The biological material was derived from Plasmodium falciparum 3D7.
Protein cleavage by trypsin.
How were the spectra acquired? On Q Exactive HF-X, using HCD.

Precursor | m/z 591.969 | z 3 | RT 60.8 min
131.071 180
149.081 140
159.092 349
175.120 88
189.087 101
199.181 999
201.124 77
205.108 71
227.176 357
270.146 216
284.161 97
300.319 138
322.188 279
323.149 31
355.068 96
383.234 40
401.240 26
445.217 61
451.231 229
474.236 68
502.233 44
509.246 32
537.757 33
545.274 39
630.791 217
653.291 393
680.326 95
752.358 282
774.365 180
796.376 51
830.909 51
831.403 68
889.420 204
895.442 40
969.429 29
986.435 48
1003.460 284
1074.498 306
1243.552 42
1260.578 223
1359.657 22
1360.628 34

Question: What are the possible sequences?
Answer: ILSTVWANHVSDEFR
Est. probability: 0.99

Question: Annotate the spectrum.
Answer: 159.092 Imm-W | 175.120 y_1 | 189.087 ST internal | 199.181 a_2 | 201.124 LS internal | 227.176 b_2 | 322.188 y_2 | 323.149 ANH internal | 401.240 LSTV internal | 445.217 y_7²⁺ | 451.231 y_3 | 474.236 STVW internal | 502.233 y_8²⁺ | 537.757 y_9²⁺ | 630.791 y_10²⁺ | 653.291 y_5 | 680.326 y_11²⁺ | 752.358 y_6 | 774.365 y_13²⁺ | 830.909 y_14²⁺ | 831.403 y_14²⁺ 13C | 889.420 y_7 | 986.435 y_8-NH3 | 1003.460 y_8 | 1074.498 y_9 | 1243.552 y_10-NH3 | 1260.578 y_10 | 1359.657 y_11

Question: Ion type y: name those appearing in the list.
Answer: y1, y2, y3, y5, y6, y7, y8, y9, y10, y11, y13 and y14.

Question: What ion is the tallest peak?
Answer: The ion observed at m/z 199.181 is a_2. It represents the first 2 residues (IL), charge 1+, minus CO.

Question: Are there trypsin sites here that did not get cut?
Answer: No site was missed.

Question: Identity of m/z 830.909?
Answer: The annotation at m/z 830.909 is y_14²⁺, which stands for the last 14 residues (LSTVWANHVSDEFR), charge 2+.